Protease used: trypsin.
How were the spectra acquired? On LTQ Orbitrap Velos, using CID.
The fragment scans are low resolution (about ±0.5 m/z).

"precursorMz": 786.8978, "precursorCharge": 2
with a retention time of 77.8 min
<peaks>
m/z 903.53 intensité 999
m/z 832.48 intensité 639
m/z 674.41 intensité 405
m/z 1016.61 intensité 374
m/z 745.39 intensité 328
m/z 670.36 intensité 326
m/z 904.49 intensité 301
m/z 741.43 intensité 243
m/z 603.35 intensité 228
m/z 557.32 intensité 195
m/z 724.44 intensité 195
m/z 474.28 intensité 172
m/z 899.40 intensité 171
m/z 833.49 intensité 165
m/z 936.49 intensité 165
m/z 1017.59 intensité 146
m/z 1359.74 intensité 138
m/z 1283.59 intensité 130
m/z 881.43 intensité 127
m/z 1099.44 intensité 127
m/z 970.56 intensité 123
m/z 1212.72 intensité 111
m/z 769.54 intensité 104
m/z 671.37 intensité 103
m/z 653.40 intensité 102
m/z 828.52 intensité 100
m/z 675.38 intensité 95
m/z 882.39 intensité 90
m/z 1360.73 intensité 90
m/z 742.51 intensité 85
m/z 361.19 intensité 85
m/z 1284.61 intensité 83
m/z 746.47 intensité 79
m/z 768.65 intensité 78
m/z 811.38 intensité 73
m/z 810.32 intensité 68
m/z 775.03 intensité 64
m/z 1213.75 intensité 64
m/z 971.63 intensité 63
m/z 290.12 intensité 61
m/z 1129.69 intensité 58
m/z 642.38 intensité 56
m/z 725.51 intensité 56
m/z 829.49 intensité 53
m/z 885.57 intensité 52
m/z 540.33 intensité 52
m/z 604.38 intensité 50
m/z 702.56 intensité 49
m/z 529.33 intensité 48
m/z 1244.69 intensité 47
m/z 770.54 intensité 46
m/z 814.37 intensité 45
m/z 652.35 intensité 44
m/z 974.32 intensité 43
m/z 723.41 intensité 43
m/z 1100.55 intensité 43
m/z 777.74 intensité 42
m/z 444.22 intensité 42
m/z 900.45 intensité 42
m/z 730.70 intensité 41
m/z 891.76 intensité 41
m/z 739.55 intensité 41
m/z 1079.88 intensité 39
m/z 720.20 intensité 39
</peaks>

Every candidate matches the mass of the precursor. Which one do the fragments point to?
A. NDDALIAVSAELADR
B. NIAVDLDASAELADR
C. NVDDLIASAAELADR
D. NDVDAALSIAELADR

C. b and y ion matches: 12 for A, 12 for B, 22 for C and 14 for D.

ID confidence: almost certain
Fragment ions: y2 290.12; y3 361.19; b4 444.22; y4 474.28; a5 529.33; b5-NH3 540.33; b5 557.32; y5 603.35; y5+i 604.38; a6 642.38; b6-H2O 652.35; b6-NH3 653.40; b6 670.36; b6+i 671.37; y6 674.41; y6+i 675.38; b7-H2O 723.41; b7-NH3 724.44; b7-NH3+i 725.51; b7 741.43; b7+i 742.51; y7 745.39; y7+i 746.47; b8-NH3 811.38; y8-H2O 814.37; b8 828.52; b8+i 829.49; y8 832.48; y8+i 833.49; b9-H2O 881.43; b9-H2O+i 882.39; y9-H2O 885.57; b9 899.40; b9+i 900.45; y9 903.53; y9+i 904.49; b10 970.56; b10+i 971.63; y10 1016.61; y10+i 1017.59; b11 1099.44; b11+i 1100.55; y11 1129.69; b12 1212.72; b12+i 1213.75; y12 1244.69; b13 1283.59; b13+i 1284.61; y13 1359.74; y13+i 1360.73